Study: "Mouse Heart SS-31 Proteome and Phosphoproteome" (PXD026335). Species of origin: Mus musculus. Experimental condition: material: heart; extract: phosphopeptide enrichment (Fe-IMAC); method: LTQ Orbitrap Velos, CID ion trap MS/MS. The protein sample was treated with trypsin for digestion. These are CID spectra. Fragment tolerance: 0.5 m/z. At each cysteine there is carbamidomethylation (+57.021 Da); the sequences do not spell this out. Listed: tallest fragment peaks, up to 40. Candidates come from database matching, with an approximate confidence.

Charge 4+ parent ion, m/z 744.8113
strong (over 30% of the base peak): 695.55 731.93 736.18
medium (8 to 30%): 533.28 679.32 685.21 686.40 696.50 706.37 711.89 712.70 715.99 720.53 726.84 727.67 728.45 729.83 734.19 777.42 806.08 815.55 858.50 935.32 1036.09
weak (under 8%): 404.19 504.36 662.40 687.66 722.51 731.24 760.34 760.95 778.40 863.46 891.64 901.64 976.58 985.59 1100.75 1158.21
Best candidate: KREDEEEEEGS(ph)IVNGSTTEDEEQTR, 0.45; else KREDEEEEEGSIVNGS(ph)TTEDEEQTR, 0.30; else KREDEEEEEGSIVNGST(ph)TEDEEQTR, 0.10
The site of the modification is ambiguous.
Source protein: Nexilin (Nexn, Q7TPW1)
Residues: 485-509
Species: Mus musculus
Assignments, taking the likeliest candidate:
y3	404.19
y8++	504.36
y4	533.28
y5	662.40
parent-H3PO4++++	720.53
b19+++	734.19
y6-NH3	760.34
y6	777.42
y6 isotope	778.40
b13++	806.08
b21+++	815.55
b22+++	858.50
b15++	891.64
b16++	935.32
b17-H2O++	976.58
b17++	985.59
b18++	1036.09
b19++	1100.75
b20++	1158.21